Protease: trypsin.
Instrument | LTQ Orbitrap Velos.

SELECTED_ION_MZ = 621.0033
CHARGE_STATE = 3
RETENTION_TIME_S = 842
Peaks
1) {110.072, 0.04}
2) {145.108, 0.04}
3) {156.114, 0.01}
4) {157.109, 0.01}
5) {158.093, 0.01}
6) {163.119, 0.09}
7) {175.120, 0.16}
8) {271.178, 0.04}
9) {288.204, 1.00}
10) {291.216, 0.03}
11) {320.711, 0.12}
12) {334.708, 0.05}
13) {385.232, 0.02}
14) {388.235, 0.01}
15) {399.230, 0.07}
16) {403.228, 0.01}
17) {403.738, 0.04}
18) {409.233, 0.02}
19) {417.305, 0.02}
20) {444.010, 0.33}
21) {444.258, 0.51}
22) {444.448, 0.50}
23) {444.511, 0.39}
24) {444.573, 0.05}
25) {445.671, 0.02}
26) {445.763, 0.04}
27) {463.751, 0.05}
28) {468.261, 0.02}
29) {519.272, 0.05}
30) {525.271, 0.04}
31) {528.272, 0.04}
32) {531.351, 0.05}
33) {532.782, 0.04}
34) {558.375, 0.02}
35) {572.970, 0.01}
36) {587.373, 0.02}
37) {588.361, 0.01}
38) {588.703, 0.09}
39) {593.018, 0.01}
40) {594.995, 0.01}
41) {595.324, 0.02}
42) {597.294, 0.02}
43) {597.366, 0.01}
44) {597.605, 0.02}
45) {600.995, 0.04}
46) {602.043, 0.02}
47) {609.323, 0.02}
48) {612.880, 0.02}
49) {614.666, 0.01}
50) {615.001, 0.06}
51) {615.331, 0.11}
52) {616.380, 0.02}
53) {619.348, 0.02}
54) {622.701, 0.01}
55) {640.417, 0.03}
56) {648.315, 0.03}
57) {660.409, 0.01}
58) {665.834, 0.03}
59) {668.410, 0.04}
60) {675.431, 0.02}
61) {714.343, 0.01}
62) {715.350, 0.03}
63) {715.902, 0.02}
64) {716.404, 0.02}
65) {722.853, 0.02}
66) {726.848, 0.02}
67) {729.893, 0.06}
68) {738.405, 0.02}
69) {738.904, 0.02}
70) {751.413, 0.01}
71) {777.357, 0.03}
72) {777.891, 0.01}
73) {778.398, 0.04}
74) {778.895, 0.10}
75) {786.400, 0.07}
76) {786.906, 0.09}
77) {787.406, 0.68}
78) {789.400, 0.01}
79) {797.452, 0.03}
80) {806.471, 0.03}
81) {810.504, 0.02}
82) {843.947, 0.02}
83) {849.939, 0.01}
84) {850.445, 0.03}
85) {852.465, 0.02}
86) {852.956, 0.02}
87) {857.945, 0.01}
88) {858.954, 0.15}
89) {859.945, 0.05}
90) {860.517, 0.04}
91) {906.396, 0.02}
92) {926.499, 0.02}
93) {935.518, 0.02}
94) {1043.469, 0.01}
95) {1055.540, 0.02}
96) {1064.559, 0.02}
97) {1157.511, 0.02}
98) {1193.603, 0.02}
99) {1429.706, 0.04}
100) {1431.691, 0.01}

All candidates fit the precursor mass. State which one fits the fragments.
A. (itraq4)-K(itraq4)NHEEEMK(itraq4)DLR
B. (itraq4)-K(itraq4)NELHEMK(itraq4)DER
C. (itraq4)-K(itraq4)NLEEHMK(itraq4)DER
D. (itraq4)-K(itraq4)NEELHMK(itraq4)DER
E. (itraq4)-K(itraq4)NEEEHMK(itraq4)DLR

Best fit: A
Matches (b and y ions) = 26 for A, 6 for B, 6 for C, 6 for D and 15 for E.

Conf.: 99%
Fragment ions: y2 288.204 | b9++ 787.406 | y1 175.120 | p-NH3+++ 615.331 | b9-NH3++ 778.895 | b4++ 399.230 | p-H2O+++ 615.001 | b8++ 729.893 | b5++ 463.751 | b3++ 334.708 | b2 531.351 | b6-H2O++ 519.272 | b6++ 528.272 | b3 668.410 | y2-NH3 271.178 | tag ion 145.108 | b9-H2O++ 778.398 | immonium H 110.072 | y7++ 532.782 | y5++ 403.738 | b4 797.452 | EMK(itraq4)D internal 648.315 | y9++ 665.834 | a3 640.417 | y5 806.471 | y7 1064.559 | y8 1193.603 | y10++ 722.853 | b5 926.499 | y6 935.518 | b6 1055.540 | y6++ 468.261 | b1 417.305 | y4 675.431 | b10++ 843.947 | K(itraq4)D internal 388.235 | y1-H2O 157.109 | y3 403.228 | y1-NH3 158.093 | y10-NH3++ 714.343